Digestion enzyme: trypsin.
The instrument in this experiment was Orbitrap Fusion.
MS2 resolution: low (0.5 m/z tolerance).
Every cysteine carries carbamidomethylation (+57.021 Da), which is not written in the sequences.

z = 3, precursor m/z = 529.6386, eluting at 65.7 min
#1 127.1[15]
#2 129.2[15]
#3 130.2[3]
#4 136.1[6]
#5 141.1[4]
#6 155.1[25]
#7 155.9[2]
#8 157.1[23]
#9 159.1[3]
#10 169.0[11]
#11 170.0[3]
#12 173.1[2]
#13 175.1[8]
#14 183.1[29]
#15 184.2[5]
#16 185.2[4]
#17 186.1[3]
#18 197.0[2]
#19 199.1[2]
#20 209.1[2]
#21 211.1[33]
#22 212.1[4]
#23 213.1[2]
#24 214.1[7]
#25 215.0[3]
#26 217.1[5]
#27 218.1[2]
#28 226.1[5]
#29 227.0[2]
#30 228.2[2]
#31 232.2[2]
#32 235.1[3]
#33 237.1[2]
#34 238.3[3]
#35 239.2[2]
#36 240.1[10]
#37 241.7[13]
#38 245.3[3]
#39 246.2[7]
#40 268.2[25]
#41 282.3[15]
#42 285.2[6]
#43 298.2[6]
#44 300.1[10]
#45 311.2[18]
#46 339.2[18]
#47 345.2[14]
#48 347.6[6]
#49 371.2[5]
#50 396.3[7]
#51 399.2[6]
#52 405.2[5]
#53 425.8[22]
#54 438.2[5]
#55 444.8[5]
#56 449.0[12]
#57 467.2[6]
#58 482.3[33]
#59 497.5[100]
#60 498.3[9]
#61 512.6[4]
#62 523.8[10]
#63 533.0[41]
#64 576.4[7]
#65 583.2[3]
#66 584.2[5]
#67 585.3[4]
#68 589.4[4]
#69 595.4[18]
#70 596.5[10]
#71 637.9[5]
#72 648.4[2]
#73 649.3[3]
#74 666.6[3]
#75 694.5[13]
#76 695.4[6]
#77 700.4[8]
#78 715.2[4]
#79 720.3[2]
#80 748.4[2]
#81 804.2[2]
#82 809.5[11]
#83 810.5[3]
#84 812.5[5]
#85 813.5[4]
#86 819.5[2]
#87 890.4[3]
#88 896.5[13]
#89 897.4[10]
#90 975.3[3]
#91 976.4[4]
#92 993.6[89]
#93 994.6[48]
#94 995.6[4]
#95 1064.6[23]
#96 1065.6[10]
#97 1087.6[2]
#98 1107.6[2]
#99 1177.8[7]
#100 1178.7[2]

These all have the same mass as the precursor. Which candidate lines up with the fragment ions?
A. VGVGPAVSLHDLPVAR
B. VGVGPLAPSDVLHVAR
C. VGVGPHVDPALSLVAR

The answer is B.

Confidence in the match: 99%
Explained peaks: y1 +R 175.1 | y2 +A 246.2 | y3 +V 345.2 | y3²⁺ 173.1 | y4 +H 482.3 | y4²⁺ 241.7 | y5 +L 595.4 | y6 +V 694.5 | y7 +D 809.5 | y8 +S 896.5 | y8²⁺ 449.0 | y9 +P 993.6 | y9²⁺ 497.5 | y10 +A 1064.6 | y10²⁺ 533.0 | y11 +L 1177.8 | y11²⁺ 589.4 | y12²⁺ +P 637.9 | y12³⁺ 425.8 | y13²⁺ +G 666.6 | b7-H2O 576.4 | a2 129.2 | b2 or y1-H2O 157.1 | y6 13C 695.4 | y7 13C 810.5 | y8 13C 897.4 | y9 13C 994.6 | y10 13C 1065.6 | y11 13C 1178.7